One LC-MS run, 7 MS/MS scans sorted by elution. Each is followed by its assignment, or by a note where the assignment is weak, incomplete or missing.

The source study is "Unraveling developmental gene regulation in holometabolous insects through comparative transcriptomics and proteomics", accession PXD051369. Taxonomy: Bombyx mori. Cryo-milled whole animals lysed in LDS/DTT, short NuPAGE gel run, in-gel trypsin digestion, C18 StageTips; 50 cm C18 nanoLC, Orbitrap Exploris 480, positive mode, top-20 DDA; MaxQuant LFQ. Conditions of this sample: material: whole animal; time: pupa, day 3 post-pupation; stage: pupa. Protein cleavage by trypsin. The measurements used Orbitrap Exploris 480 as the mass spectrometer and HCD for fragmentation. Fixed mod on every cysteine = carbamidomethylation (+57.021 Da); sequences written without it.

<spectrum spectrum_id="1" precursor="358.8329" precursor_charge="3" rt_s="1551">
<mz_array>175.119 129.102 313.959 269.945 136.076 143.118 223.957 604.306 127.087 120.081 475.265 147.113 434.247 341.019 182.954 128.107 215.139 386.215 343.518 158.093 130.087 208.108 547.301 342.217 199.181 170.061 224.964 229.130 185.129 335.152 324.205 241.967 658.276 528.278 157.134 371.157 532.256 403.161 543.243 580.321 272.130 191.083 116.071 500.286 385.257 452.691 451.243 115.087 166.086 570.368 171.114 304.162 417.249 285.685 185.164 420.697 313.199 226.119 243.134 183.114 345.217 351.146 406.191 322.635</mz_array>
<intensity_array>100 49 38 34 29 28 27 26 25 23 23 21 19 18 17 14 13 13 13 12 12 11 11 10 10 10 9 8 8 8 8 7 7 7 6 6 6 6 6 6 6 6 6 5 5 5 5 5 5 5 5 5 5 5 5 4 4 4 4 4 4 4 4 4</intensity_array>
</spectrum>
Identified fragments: 175.12 [y(1) +R], 335.15 [y(2) +C], 406.19 [y(3) +A], 543.24 [y(4) +H], 272.13 [y(4)++], 658.28 [y(5) +D], 403.16 [y(6)++ +M(ox)], 452.69 [y(7)++ +V], 171.11 [b(2) +GL], 158.09 [y(1)-NH3], 371.16 [y(6)-CH4SO++], 420.70 [y(7)-CH4SO++], 143.12 [a(2)]
Assignment: GLVM(ox)DHACR
Estimated confidence: confident, 99%
Explained intensity: 24%
Source protein: Aminopeptidase N-11 (101737010, I3VR82)
Observed mass: 1073.477 Da

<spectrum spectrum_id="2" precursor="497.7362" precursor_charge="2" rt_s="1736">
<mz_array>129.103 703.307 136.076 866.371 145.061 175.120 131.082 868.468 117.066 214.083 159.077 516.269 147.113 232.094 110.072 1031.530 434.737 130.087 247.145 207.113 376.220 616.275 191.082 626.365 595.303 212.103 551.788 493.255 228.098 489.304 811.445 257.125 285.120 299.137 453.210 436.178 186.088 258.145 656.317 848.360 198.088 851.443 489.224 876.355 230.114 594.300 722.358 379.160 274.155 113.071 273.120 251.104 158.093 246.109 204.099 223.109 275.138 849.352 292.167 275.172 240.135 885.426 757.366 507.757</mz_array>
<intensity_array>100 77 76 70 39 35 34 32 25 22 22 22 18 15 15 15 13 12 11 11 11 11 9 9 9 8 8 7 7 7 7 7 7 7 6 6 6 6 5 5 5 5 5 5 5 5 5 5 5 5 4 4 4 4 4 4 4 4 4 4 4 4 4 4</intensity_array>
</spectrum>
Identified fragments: 175.12 [y(1) +R], 453.21 [y(3) +YD], 616.28 [y(4) +Y], 703.31 [y(5) +S], 866.37 [y(6) +Y], 292.17 [b(2) +KY], 158.09 [y(1)-NH3], 273.12 [y(2)-NH3], 848.36 [y(6)-H2O], 849.35 [y(6)-NH3], 274.16 [b(2)-H2O], 275.14 [b(2)-NH3], 489.22 [precursor-NH3++], 136.08 [Imm-Y]
Assignment: KYSYYDR
Estimated confidence: confident, 99%
Explained intensity: 34%
Observed mass: 993.458 Da
Likely co-fragmented peptide: SGSASAYGGQHLTQK/3 at m/z 497.91, with 145.06 [b(2)], 147.11 [y(1)], 232.09 [b(3)], 275.17 [y(2)], 376.22 [y(3)], 489.30 [y(4)], 626.37 [y(5)], 811.45 [y(7)], 868.47 [y(8)], 1031.53 [y(9)]

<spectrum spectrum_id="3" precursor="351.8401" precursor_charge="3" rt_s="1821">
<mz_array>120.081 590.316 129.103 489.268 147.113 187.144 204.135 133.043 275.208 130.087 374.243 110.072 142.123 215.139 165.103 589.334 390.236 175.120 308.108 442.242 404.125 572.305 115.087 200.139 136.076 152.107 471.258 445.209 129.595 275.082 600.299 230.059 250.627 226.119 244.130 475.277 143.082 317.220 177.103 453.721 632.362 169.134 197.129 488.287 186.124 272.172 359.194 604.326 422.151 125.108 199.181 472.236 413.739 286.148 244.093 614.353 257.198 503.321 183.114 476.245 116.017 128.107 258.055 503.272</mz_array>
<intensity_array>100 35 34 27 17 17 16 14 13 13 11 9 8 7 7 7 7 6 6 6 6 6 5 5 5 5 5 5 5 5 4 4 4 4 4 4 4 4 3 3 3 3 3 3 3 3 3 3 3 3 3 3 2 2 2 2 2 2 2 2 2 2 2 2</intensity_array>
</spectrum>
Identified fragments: 147.11 [y(1) +K], 275.21 [y(2) +K], 390.24 [y(3) +D], 503.32 [y(4) +L], 632.36 [y(5) +E], 453.72 [y(7)++ +CN], 308.11 [b(2) +FC], 422.15 [b(3) +N], 129.10 [y(1)-H2O], 130.09 [y(1)-NH3], 257.20 [y(2)-H2O], 129.60 [y(2)-NH3++], 614.35 [y(5)-H2O], 445.21 [y(7)-NH3++], 404.13 [int. CNE], 120.08 [Imm-F], 133.04 [Imm-C(cam)]
Assignment: FCNELDKK
Estimated confidence: confident, 99%
Explained intensity: 46%
Source protein: Serpin domain-containing protein (692573, A0A8R2R4K6)
Observed mass: 1052.498 Da

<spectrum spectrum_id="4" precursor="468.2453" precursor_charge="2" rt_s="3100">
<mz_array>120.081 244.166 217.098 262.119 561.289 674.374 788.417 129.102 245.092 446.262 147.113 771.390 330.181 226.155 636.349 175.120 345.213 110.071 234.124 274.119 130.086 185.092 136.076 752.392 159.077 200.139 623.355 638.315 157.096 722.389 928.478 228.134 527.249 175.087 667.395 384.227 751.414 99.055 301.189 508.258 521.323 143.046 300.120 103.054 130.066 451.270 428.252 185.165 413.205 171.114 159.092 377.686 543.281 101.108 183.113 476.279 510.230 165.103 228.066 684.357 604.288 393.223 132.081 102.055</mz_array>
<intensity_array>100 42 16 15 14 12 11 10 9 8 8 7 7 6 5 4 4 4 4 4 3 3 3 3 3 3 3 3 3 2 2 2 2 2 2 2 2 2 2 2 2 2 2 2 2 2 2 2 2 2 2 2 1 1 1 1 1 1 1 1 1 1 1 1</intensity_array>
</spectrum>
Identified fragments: 147.11 [y(1) +K], 244.17 [y(2) +P], 345.21 [y(3) +T], 446.26 [y(4) +T], 561.29 [y(5) +D], 674.37 [y(6) +I], 788.42 [y(7) +N], 262.12 [b(2) +FN], 129.10 [y(1)-H2O], 130.09 [y(1)-NH3], 226.16 [y(2)-H2O], 428.25 [y(4)-H2O], 543.28 [y(5)-H2O], 771.39 [y(7)-NH3], 245.09 [b(2)-NH3], 234.12 [a(2)], 200.14 [int. NI-CO], 228.13 [int. NI], 101.11 [Imm-K], 120.08 [Imm-F]
Assignment: FNIDTTPK
Estimated confidence: confident, 99%
Explained intensity: 71%
Source protein: Rab proteins geranylgeranyltransferase component A (101740100, A0A8R1WKF3)
Observed mass: 934.476 Da

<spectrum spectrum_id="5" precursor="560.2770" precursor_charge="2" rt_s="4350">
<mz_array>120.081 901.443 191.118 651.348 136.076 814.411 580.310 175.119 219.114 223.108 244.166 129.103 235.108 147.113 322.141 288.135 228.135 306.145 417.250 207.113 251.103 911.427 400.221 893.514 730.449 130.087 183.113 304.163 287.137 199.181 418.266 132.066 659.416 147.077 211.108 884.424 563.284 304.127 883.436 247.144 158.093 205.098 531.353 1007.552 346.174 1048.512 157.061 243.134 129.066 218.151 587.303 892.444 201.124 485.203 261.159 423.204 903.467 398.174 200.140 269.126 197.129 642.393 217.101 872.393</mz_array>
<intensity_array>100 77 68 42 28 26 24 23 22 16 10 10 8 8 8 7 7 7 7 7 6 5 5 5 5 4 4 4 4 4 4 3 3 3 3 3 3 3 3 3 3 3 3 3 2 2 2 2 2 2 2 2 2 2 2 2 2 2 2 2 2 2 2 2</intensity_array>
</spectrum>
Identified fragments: 175.12 [y(1) +R], 304.16 [y(2) +E], 417.25 [y(3) +L], 580.31 [y(4) +Y], 651.35 [y(5) +A], 814.41 [y(6) +Y], 901.44 [y(7) +S], 1048.51 [y(8) +F], 219.11 [b(2) +AF], 306.15 [b(3) +S], 158.09 [y(1)-NH3], 287.14 [y(2)-NH3], 400.22 [y(3)-NH3], 563.28 [y(4)-NH3], 883.44 [y(7)-H2O], 884.42 [y(7)-NH3], 288.14 [b(3)-H2O], 191.12 [a(2)], 207.11 [int. FS-CO], 223.11 [int. SY-CO], 235.11 [int. FS], 243.13 [int. LE], 251.10 [int. SY], 322.14 [int. SYA], 398.17 [int. FSY], 485.20 [int. SYAY], 120.08 [Imm-F], 136.08 [Imm-Y]
Assignment: AFSYAYLER
Estimated confidence: confident, 99%
Explained intensity: 80%
Source protein: Ubiquitin thioesterase (A0A8R1WIY5)
Observed mass: 1118.539 Da

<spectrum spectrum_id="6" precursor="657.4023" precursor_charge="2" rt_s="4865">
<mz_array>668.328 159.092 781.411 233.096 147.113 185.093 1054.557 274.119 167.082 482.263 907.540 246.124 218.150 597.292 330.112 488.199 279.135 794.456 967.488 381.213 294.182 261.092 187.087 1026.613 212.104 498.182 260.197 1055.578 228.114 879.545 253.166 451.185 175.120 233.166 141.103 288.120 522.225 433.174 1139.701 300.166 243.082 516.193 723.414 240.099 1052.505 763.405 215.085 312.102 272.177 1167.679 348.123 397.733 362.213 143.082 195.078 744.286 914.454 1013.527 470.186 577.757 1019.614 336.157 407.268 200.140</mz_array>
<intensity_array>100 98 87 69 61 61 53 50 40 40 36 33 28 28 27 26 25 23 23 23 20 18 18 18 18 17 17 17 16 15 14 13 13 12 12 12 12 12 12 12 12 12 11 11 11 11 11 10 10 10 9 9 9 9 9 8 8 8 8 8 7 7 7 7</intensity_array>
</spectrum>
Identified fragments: 147.11 [y(1) +K], 260.20 [y(2) +L], 407.27 [y(3) +F], 723.41 [b(6)], 362.21 [b(6)++], 794.46 [b(7) +A], 397.73 [b(7)++], 907.54 [b(8) +L], 1167.68 [b(10) +FL], 1026.61 [y(9)-H2O], 253.17 [b(2)-NH3], 879.55 [a(8)], 1139.70 [a(10)]
Assignment: LRPINEALFLK
Estimated confidence: fairly confident, 90%
Explained intensity: 17%
Observed mass: 1312.790 Da
Likely co-fragmented peptide: EMSWIADTYAK/2 at m/z 657.81, with 218.15 [y(2)], 261.09 [b(2)], 348.12 [b(3)], 381.21 [y(3)], 482.26 [y(4)], 597.29 [y(5)], 668.33 [y(6)], 781.41 [y(7)], 967.49 [y(8)]

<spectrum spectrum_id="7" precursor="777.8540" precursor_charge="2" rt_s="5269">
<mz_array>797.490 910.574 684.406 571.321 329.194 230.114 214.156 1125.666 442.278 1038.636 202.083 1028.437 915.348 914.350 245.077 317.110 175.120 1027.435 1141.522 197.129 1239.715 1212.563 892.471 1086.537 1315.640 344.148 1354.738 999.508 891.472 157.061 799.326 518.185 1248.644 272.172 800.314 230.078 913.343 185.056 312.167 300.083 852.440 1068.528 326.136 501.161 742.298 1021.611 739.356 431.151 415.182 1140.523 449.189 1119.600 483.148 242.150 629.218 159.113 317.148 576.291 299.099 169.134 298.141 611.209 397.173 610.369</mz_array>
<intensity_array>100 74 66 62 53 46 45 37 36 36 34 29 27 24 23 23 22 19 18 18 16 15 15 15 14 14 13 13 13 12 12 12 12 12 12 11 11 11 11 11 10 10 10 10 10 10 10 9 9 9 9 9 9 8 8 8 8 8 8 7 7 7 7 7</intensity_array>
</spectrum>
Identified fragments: 175.12 [y(1) +R], 891.47 [y(8)], 892.47 [y(8) iso1]
Assignment: CM(ox)ENINAFLEAAR
Estimated confidence: tentative, 55%
Could also be: EDVALIDSFDCGGR isolated at M+1 (doubtful, 10%)
Observed mass: 1553.693 Da
Likely co-fragmented peptide: SNDNSQLLIEIGPR/2 at m/z 778.41, with 202.08 [b(2)], 272.17 [y(2)], 317.11 [b(3)], 329.19 [y(3)], 431.15 [b(4)], 442.28 [y(4)], 518.19 [b(5)], 571.32 [y(5)], 684.41 [y(6)], 797.49 [y(7)], 910.57 [y(8)], 1038.64 [y(9)], 1125.67 [y(10)], 1354.74 [y(12)]